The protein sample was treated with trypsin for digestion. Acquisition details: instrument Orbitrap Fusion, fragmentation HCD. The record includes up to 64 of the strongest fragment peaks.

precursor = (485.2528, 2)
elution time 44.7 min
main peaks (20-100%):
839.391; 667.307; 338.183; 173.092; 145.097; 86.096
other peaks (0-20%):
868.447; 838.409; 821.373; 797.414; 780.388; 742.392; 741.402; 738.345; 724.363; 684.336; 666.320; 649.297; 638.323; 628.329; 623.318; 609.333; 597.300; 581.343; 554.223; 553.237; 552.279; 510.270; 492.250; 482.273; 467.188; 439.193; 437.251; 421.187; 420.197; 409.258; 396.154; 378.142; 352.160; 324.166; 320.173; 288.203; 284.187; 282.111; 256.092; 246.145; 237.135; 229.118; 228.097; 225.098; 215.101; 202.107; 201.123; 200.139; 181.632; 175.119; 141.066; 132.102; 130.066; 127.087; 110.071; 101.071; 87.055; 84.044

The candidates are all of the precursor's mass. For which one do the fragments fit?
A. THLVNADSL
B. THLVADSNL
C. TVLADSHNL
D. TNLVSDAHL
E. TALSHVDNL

Final answer: E, TALSHVDNL. Match counts for b and y ions: 3 for A, 5 for B, 6 for C, 3 for D and 11 for E.

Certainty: 0.99
Fragment assignments: 145.097 a2; 86.096 Imm-L/I; 173.092 b2; 338.183 internal-LSH; 667.307 y6-NH3; 110.071 Imm-H; 225.098 internal-SH; 724.363 b7; 201.123 internal-LS; 797.414 y7; 132.102 y1; 437.251 internal-LSHV; 666.320 y6-H2O; 684.336 y6; 439.193 internal-SHVD; 324.166 internal-SHV; 510.270 b5; 838.409 b8; 609.333 b6; 237.135 internal-HV; 482.273 a5; 320.173 internal-LSH-H2O; 229.118 y2-NH3; 597.300 y5; 780.388 y7-NH3; 352.160 internal-HVD; 215.101 internal-VD; 868.447 y8; 246.145 y2; 492.250 b5-H2O; 821.373 b8-NH3; 87.055 Imm-N; 581.343 a6